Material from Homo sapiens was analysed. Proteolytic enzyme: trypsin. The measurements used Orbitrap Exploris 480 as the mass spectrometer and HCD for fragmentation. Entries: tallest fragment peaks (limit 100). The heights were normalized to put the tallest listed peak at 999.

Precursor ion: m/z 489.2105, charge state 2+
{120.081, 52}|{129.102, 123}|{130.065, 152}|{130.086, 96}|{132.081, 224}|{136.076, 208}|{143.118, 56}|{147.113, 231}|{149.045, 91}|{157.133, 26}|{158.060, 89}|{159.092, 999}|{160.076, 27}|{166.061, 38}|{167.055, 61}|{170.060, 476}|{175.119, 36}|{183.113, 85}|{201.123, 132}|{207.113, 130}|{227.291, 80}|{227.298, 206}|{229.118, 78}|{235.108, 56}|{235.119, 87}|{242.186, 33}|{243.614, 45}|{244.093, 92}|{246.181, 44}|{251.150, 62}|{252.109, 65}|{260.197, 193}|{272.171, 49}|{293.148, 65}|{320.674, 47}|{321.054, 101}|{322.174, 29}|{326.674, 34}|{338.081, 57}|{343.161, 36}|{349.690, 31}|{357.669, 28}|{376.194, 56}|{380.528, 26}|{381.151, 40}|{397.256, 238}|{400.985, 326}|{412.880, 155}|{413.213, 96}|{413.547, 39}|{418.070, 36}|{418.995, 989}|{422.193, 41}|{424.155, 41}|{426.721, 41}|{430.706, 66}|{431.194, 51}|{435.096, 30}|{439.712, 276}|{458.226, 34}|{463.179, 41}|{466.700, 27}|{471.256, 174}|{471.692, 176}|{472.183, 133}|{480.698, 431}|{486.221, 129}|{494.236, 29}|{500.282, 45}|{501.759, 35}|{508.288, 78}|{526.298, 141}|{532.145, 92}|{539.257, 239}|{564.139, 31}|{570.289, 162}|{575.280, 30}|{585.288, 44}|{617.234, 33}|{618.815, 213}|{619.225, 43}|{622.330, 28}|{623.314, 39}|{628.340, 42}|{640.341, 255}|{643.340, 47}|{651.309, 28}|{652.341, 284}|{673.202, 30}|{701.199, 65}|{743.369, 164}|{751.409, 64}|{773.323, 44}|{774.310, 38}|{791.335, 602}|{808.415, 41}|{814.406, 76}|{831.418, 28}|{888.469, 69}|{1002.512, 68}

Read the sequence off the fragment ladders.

A neutral mass of 976.406 Da follows from the precursor at m/z 489.2105 with charge 2+.

y series | from C-terminus | start H2O + H+ (19.018):
y1 147.113: +128.095 = K
y2 260.197: +113.084 = L/I
y3 397.256: +137.059 = H
y4 526.298: +129.042 = E
y5 640.341: +114.043 = N
y6 791.335: +150.994 = C(+47.98)
From the last y ion to the intact peptide (MH+): 186.08 = W

The peptide matched here is WC[Trioxidation]NEHLK; its mass is calculated as 976.407 Da. The steps do not tell L from I, so the letters chosen there are not shown by the ladders.

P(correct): 0.90
Annotated peaks: y1-H2O at 129.102, y1-NH3 at 130.086, y1 at 147.113, imm(W) at 159.092, y2-H2O at 242.186, y2 at 260.197, y5^2+ at 320.674, b2 at 338.081, internal NEH at 381.151, y3 at 397.256, b3-NH3 at 435.096, parent-NH3^2+ at 480.698, internal NEHL at 494.236, y4-H2O at 508.288, y4 at 526.298, internal C[Trioxidation]NEH at 532.145, b4-NH3 at 564.139, y5-H2O at 622.330, y5-NH3 at 623.314, y5 at 640.341, b5-NH3 at 701.199, y6-H2O at 773.323, y6-NH3 at 774.310, y6 at 791.335